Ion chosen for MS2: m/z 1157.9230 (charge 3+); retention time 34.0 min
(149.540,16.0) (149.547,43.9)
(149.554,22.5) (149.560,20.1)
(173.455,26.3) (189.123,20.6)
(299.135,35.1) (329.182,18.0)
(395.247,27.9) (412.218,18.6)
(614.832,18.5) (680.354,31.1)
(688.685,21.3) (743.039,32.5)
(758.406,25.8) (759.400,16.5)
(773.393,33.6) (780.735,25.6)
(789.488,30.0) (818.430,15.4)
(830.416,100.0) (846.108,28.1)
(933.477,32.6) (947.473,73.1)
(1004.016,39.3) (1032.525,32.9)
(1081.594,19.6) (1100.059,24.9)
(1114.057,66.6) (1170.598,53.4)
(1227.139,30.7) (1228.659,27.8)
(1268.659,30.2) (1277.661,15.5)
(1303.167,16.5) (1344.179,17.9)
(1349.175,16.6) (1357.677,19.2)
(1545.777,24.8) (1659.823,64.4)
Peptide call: [TMT6plex]-SK[TMT6plex]DYEFMWNPHLGYILTC[Carbamidomethyl]PSNLGTGL (almost certain, 99%)
PTMs: a TMT 6/10/11-plex tag on the N-terminus, a TMT 6/10/11-plex tag on K2 and carbamidomethylation on C18
Molecular formula: C153[13C]8H241N35[15N]2O44S2
Mass error: +1.8 ppm
Matched intensity: 71%
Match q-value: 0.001
Neutral mass: 3470.747 Da
Specificity: one end was not made by the enzyme
Residues whose order the peaks leave open: S1-D3, Y4-E5, P10-H11, P19-T24, G25-L26
Identified fragments:
189.12	y2
299.14	int PSN
329.18	y4-18
395.25	b3(2+)
412.22	int PSNL
614.83	b6(2+)
680.35	b7(2+)
758.41	y8
773.39	b8(2+)
789.49	b3
830.42	b9(2+)
947.47	b11(2+)
1004.02	b12(2+)
1032.53	b13(2+)
1081.59	b5
1114.06	b14(2+)
1170.60	b15(2+)
1227.14	b16(2+)
1228.66	b6
1268.66	b17-18(2+)
1277.66	b17(2+)
1349.18	b18-17(2+)
1357.68	b18(2+)
1545.78	b8
1659.82	b9

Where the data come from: Sample: Homo sapiens. Conditions of this sample: material: sperm from semen; clinical group: normal. Digestion protease: trypsin. Instrument: Orbitrap Fusion, HCD.